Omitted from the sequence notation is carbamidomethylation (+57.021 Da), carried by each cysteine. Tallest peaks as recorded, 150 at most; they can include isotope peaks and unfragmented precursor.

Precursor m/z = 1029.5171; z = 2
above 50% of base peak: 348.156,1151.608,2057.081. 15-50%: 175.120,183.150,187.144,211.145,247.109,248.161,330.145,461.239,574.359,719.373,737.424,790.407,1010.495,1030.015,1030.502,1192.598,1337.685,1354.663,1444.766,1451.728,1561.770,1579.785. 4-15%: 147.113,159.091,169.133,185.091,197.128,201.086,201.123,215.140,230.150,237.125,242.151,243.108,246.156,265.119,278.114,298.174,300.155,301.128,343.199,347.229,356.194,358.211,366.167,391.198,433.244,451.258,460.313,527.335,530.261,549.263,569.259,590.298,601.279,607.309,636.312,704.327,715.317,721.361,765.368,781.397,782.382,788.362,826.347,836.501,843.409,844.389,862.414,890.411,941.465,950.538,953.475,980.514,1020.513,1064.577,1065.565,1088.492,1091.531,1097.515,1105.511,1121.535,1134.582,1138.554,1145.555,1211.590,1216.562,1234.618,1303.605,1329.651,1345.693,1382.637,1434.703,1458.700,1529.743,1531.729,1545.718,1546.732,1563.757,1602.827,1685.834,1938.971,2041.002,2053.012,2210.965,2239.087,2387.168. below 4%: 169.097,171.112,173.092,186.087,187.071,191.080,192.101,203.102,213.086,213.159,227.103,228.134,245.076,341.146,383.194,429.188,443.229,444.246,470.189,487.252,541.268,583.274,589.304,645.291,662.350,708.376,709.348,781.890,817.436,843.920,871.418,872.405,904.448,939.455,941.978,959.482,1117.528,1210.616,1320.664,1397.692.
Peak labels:
ion	m/z
y1 +K	147.11
y2 +T	248.16
y3 +V	347.23
y4 +L	460.31
y5 +N	574.36
y6 +Y	737.42
y7 +V	836.50
y8 +N	950.54
y9 +N	1064.58
y10 +S	1151.61
y11 +W	1337.69
y12 +N	1451.73
y13 +Q	1579.79
y13++	790.41
b2 +YT	265.12
b3 +T	366.17
b5 +IQ	607.31
b6 +N	721.36
y2-H2O	230.15
y10-NH3	1134.58
y11-NH3	1320.66
y12-NH3	1434.70
y13-H2O	1561.77
y13-H2O++	781.40
b2-H2O	247.11
b3-H2O	348.16
b4-H2O	461.24
b5-H2O	589.30
b6-NH3	704.33
b7-NH3	890.41
b11-H2O	1303.61
a2	237.13
p-H2O++	1020.51
int TT-H2O	185.09
int TI-CO	187.14
int TI-H2O	197.13
int VT	201.12
int TT	203.10
int LV	213.16
int TI	215.14
int NL	228.13
int IQ	242.15
int QN	243.11
int YN	278.11
int NW	301.13
int TIQ	343.20
int IQN	356.19
int YNL	391.20
int QNW	429.19
int TTIQ	444.25
Imm-W	159.09
Putative IDs:
1) YTTIQNWSNNVYNLVTK: 99%
Formula: C93H140N24O29
Calculated monoisotopic mass: 2057.0218 Da
Precursor mass error: -1.0 ppm
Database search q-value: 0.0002
Organism: Streptomyces rimosus

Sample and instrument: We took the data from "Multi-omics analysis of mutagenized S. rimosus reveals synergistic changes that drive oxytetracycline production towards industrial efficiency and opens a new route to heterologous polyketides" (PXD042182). The sample is from Streptomyces rimosus subsp. rimosus. Sample details: material: cells. Enzyme used for proteolysis: trypsin. Spectrometer: Q Exactive HF. Multiply charged fragments may be listed at their singly charged m/z, since the data were charge-deconvoluted.